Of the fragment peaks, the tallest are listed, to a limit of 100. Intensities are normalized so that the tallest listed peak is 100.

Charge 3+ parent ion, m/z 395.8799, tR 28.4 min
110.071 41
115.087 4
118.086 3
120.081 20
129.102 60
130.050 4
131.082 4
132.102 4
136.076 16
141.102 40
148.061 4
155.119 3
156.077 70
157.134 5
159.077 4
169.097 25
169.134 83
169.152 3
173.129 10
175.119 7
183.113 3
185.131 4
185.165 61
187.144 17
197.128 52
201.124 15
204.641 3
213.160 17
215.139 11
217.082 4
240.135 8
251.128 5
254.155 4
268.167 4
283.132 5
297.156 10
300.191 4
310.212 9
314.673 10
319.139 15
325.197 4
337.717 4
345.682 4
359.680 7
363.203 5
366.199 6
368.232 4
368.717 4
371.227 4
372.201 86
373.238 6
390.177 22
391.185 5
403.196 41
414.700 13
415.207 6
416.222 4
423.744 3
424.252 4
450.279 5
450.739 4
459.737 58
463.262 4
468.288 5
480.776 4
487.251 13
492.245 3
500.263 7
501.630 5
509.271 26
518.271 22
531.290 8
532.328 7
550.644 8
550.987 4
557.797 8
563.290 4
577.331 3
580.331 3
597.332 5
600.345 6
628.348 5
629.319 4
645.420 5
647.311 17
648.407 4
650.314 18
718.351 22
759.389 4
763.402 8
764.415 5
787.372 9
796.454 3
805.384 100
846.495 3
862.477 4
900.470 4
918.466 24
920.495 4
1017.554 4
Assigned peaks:
y1+ 156.077
y2+ 319.139
y3+ 390.177
y4+ 518.271
y5+ 647.311
y6+ 718.351
y6++ 359.680
y7+ 805.384
y7++ 403.196
y8+ 918.466
y8++ 459.737
y9++ 509.271
y10++ 557.797
y10+++ 372.201
b2+ 169.097
b3+ 268.167
b8+ 796.454
y4-NH3++ 251.128
y7-H2O+ 787.372
y9-H2O++ 500.263
a2+ 141.102
int. SA-CO 131.082
int. SA 159.077
int. PV-CO 169.134
int. IS-CO 173.129
int. IS-H2O 183.113
int. VI-CO 185.165
int. PV 197.128
int. IS 201.124
int. VI 213.160
int. VIS 300.191
int. PVI 310.212
int. KAY 363.203
int. VISA 371.227
int. EKAY 492.245
imm(H) 110.071
imm(Y) 136.076
Top hit: APVISAEKAYH (99%)
PTMs: none; Elemental formula: C54H84N14O16; Calculated mass: 1184.6190 Da; Measured neutral mass: 1184.618 Da

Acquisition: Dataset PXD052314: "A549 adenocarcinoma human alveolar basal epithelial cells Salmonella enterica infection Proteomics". Species in the dataset: Escherichia coli and Homo sapiens. Experimental condition: strain: A549; material: cells. A protease was not used on the sample before the peptides were measured. How were the spectra acquired? On Orbitrap Exploris 480, using HCD.